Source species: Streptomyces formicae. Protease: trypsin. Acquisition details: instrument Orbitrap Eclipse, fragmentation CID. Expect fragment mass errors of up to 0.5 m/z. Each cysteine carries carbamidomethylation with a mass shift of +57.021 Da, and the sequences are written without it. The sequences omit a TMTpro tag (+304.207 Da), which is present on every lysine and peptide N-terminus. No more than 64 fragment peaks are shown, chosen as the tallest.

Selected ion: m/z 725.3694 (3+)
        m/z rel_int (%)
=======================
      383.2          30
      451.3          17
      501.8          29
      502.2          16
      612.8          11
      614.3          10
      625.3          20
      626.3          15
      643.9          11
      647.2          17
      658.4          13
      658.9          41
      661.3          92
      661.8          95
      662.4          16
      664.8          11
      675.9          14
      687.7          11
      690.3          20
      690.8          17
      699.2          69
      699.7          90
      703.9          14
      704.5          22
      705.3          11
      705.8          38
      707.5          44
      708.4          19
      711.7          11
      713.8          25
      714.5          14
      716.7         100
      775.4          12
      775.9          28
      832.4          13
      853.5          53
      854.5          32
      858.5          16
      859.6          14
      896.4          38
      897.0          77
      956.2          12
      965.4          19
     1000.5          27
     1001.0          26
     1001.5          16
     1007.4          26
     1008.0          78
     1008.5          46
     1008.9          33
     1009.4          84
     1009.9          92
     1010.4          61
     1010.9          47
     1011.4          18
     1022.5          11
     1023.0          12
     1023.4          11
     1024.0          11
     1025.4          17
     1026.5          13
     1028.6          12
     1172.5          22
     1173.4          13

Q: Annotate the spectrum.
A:
* 383.2 = y3 +HAR
* 625.3 = y5 +LE
* 853.5 = y7 +EV
* 1025.4 = y9 +GD
* 1172.5 = y10 +F
* 501.8 = b5++
* 661.8 = b8++ +FGD
* 775.4 = b10++ +EV
* 832.4 = b11++ +L
* 896.4 = b12++ +E
* 643.9 = b13+++ +H
* 1000.5 = b14++ +A
* 956.2 = b13-H2O++
* 854.5 = y7 13C
* 1026.5 = y9 13C
* 1173.4 = y10 13C

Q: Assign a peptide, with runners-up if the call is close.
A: REPWEFGDEVLEHAR
Estimated confidence: near certain
Other possibilities: none found

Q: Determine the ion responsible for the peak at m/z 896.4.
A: Peak at m/z 896.4, assigned b12++: the first 12 residues (REPWEFGDEVLE), charge 2+.